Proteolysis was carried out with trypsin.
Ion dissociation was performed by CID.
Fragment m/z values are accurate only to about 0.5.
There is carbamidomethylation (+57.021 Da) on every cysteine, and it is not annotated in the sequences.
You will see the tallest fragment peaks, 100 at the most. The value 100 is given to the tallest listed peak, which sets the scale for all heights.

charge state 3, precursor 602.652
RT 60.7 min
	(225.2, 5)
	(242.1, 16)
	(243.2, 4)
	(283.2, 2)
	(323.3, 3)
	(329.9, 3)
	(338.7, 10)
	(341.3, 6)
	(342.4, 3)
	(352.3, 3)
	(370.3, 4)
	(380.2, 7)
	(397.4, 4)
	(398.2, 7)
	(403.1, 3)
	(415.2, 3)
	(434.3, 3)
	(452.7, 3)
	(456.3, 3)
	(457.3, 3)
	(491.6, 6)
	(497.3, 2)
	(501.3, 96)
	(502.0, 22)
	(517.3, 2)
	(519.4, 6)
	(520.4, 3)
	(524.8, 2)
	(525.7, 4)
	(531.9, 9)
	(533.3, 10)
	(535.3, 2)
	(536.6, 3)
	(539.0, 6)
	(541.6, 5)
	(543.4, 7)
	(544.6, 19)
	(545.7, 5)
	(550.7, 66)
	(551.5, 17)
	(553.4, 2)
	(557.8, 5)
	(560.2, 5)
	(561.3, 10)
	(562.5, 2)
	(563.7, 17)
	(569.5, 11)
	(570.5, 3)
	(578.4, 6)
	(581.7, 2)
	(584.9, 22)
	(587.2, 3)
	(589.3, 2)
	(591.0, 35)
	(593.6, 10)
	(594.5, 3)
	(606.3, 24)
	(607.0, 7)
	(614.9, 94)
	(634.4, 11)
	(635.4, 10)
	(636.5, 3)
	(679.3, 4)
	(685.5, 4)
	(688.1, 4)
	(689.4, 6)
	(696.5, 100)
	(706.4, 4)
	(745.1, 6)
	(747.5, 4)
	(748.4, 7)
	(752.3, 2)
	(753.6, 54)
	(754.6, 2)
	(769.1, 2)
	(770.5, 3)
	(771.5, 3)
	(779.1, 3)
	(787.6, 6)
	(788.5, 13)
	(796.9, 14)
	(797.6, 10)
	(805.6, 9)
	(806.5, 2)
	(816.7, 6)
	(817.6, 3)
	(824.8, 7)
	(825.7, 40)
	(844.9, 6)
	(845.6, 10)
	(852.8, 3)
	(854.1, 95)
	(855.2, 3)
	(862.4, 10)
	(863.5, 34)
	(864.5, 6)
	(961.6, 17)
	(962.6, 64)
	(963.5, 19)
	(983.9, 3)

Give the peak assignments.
[(338.7, "y_5++"), (415.2, "b_5"), (501.3, "y_8++ or b_10++"), (531.9, "y_13+++"), (550.7, "y_9++ or y_14+++"), (561.3, "b_6-NH3"), (562.5, "b_6-NH3 isotope"), (578.4, "b_6"), (614.9, "y_10++"), (696.5, "y_11++"), (706.4, "b_7"), (753.6, "y_12++"), (796.9, "y_13++"), (805.6, "y_6 or b_8"), (825.7, "y_14++"), (854.1, "y_15++")]

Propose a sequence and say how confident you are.
VGGSNYQVPVEVR(+10)PER(+10)
Confidence in the match: near certain, 99%
Other possibilities: -

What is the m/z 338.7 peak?
Ion: y_5++. m/z: 338.7. Corresponds to the last 5 residues (VRPER), charge 2+.

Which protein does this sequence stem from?
Small ribosomal subunit protein uS7 (rpsG, A6QEJ8), residues 80 to 95.

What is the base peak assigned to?
Ion y_11++ is the peak at m/z 696.5: the last 11 residues (YQVPVEVRPER), charge 2+.

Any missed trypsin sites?
No missed cleavages.